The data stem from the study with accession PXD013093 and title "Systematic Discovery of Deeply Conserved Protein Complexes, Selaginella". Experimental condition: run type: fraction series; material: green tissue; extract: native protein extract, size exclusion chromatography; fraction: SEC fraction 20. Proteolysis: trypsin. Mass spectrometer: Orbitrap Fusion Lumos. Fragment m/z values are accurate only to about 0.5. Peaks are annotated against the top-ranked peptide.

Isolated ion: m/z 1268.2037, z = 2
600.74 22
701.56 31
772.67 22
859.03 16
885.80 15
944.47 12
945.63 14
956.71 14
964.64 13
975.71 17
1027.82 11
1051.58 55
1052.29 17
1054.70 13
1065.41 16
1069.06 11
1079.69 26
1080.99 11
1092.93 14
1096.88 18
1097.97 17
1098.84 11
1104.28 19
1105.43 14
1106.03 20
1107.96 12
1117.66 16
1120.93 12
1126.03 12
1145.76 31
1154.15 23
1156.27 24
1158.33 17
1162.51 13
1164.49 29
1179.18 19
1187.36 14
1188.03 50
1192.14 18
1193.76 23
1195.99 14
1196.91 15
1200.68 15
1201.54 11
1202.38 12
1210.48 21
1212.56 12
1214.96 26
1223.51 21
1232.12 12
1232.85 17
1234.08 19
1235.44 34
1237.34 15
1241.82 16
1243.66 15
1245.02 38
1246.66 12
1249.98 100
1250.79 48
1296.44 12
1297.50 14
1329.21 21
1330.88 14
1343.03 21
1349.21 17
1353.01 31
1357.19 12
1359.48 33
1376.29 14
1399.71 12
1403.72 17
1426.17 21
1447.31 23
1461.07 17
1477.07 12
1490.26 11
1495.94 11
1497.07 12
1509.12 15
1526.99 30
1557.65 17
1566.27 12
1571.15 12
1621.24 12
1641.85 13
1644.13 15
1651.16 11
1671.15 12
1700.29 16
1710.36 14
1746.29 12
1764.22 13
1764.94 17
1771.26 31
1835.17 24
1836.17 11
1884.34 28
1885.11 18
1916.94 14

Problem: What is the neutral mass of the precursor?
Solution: Result 2534.393 Da; calc: (m/z − 1.00728) × 2.

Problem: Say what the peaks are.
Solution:
| m/z | ion |
|---|---|
| 600.74 | y5 |
| 701.56 | y6 |
| 772.67 | y7 |
| 885.80 | y8 |
| 956.71 | y9 |
| 1343.03 | y12 |
| 1571.15 | y14 |
| 1700.29 | y15 |
| 1771.26 | y16 |
| 1884.34 | y17 |
| 1080.99 | b11 |
| 1193.76 | b12 |
| 1651.16 | b16 |
| 1764.22 | b17 |
| 1835.17 | b18 |
| 1196.91 | y11-NH3 |
| 1836.17 | b18 M+1 |

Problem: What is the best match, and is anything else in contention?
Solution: AGSPLLIIAEDIEQEALATLVVNR (0.99)